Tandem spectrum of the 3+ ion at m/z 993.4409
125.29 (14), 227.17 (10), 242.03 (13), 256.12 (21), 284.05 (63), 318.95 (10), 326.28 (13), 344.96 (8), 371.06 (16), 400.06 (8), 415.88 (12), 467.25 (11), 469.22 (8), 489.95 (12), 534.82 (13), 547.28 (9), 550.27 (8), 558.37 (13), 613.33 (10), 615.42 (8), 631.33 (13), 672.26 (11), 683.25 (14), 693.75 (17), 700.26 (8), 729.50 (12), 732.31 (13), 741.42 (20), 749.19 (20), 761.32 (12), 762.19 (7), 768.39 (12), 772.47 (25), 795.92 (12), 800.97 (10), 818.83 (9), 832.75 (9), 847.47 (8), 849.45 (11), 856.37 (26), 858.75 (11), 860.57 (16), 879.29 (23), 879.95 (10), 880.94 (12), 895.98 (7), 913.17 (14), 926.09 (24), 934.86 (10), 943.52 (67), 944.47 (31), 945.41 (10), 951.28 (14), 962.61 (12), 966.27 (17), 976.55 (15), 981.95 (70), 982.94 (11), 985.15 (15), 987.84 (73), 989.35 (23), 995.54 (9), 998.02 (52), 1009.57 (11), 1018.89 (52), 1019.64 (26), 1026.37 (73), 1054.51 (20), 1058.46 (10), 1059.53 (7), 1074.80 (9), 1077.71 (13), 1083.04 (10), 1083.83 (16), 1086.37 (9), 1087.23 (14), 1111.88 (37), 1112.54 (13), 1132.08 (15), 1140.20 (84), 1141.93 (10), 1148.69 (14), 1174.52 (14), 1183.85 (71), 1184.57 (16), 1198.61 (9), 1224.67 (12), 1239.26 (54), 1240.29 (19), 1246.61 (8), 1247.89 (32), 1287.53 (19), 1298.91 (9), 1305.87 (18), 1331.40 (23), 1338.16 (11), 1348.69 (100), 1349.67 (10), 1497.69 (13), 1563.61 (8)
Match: PWSNQSGGGGGPWGRPGGGGGGN[+0.9840]GGGPWGGGGGGK, fairly confident
Modified residues: deamidation on N23
Molecular formula: C126H176N44O42
Bonds covered: 16 of 34
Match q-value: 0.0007
Observed mass: 2977.301 Da
Order not fixed by the main ion series: P1-W2, G11-W13, G14-R15, P16-G19, P27-G31, G32-K35
Fragment annotation: y29++ 1140.20, precursor-H2O+++ 987.84, y25++ 1026.37, y30++ 1183.85, y12 943.52, b2 284.05, b23++ 1018.89, y28++ 1111.88, y31++ 1247.89, y12 M+1 944.47, y22++ 856.37, y9 772.47, b31++ 1331.40, a2 256.12, b15++ or y28+++ 741.42, y26++ or a12 1054.51, b3 371.06, b6-NH3 683.25, y14++ 558.37, y20 1497.69, b23-H2O++ 1009.57, b4-H2O 467.25, y13 1058.46, y27++ 1083.04, b5 613.33, b6 700.26, y16++ 615.42, y13 M+1 1059.53

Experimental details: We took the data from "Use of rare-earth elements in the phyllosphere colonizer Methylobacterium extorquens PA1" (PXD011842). Sample from Methylorubrum extorquens PA1. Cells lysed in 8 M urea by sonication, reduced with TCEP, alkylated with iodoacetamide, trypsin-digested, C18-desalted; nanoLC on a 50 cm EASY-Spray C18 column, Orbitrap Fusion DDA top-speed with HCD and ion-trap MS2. Sample details: strain: PA1; material: bacterial cells. The protease used was trypsin. The peptide ions were fragmented by HCD; the mass spectrometer was Orbitrap Fusion. Fragment m/z values are accurate only to about 0.5.